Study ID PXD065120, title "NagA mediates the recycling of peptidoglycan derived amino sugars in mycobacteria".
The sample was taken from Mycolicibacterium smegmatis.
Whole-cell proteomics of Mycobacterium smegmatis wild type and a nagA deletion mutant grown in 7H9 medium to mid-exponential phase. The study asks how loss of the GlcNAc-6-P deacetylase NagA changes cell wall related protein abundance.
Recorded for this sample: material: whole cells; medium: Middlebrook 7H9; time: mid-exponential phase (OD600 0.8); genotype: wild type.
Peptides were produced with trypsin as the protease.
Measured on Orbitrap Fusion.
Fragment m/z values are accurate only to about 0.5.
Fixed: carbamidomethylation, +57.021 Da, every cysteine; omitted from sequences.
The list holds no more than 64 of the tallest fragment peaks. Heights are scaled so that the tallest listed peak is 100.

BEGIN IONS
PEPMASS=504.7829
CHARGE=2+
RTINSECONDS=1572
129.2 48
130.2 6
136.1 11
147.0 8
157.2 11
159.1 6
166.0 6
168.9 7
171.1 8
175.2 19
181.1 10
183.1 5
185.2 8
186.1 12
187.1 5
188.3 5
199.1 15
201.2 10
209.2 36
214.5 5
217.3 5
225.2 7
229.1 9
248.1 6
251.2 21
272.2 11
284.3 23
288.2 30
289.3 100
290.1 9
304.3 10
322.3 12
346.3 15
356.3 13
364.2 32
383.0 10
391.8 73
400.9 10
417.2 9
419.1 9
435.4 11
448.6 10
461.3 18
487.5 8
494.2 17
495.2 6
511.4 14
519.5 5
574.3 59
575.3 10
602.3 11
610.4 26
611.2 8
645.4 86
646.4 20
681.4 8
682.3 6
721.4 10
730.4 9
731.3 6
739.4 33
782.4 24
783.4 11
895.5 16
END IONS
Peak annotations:
175.2 → y(1) +R
289.3 → y(2) +N
461.3 → y(4) +GD
574.3 → y(5) +L
645.4 → y(6) +A
782.4 → y(7) +H
391.8 → y(7)^2+
895.5 → y(8) +L
364.2 → b(3) +LLH
435.4 → b(4) +A
157.2 → y(1)-H2O
272.2 → y(2)-NH3
209.2 → b(2)-H2O
346.3 → b(3)-H2O
417.2 → b(4)-H2O
199.1 → a(2)
575.3 → y(5) isotope
646.4 → y(6) isotope
783.4 → y(7) isotope
Interpretation: LLHALGDNR [high, 99%]
PTMs: none
Calculated mass: 1007.5512 Da
Precursor error: +0.0 ppm
Matched intensity: 53%
Bond coverage: 7 of 8
Source protein: Aminotransferase class V (MSMEI_0952, I7FXD8)
Protein positions: 338-346
Protein's organism: Mycolicibacterium smegmatis